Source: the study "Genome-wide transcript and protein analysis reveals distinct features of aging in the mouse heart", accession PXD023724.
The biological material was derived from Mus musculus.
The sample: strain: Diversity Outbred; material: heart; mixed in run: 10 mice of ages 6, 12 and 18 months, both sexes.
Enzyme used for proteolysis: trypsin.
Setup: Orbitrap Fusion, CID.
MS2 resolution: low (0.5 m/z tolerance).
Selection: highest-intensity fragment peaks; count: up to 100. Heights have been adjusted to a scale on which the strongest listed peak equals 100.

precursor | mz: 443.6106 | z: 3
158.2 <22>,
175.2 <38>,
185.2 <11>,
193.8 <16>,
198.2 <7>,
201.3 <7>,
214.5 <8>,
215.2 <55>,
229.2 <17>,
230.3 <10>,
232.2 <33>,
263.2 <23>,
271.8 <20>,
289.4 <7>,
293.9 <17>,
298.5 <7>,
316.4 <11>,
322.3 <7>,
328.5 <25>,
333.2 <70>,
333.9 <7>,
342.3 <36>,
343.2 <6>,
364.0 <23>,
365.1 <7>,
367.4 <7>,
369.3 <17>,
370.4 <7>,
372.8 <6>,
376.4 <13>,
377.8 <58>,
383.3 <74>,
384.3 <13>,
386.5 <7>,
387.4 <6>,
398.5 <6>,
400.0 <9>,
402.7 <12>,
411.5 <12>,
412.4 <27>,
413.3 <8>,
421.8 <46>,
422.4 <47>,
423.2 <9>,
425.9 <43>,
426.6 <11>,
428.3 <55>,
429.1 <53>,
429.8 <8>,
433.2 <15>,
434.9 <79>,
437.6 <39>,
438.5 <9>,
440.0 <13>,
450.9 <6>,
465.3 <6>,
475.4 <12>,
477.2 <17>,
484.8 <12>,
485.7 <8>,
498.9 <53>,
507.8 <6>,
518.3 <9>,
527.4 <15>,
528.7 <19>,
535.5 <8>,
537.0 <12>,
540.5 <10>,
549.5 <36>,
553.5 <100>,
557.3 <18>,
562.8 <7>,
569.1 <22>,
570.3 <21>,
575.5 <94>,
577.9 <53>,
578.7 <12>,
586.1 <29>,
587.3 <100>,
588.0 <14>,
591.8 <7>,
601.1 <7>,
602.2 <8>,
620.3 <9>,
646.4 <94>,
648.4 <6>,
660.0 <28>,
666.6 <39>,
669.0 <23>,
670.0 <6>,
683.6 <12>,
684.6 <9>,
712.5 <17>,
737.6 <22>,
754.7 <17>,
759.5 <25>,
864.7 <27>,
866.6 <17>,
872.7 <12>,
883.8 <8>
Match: [TMT6plex]-RAILAELTGR (confidence 99%)
Modifications: a TMT 6/10/11-plex tag on the N-terminus | Calculated monoisotopic mass: 1327.8139 Da | Explained intensity: 29% | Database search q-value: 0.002 | Protein match: Pyruvate dehydrogenase E1 component subunit alpha, somatic form, mitochondrial (Pdha1, P35486)
Fragment ions: 158.2 = y1-NH3, 175.2 = y1, 193.8 = b1^2+, 229.2 = b2^2+, 232.2 = y2, 333.2 = y3, 342.3 = b4^2+, 377.8 = b5^2+, 498.9 = b7^2+, 540.5 = b8-H2O^2+, 549.5 = b8^2+, 575.5 = y5, 577.9 = b9^2+, 646.4 = y6, 759.5 = y7, 872.7 = y8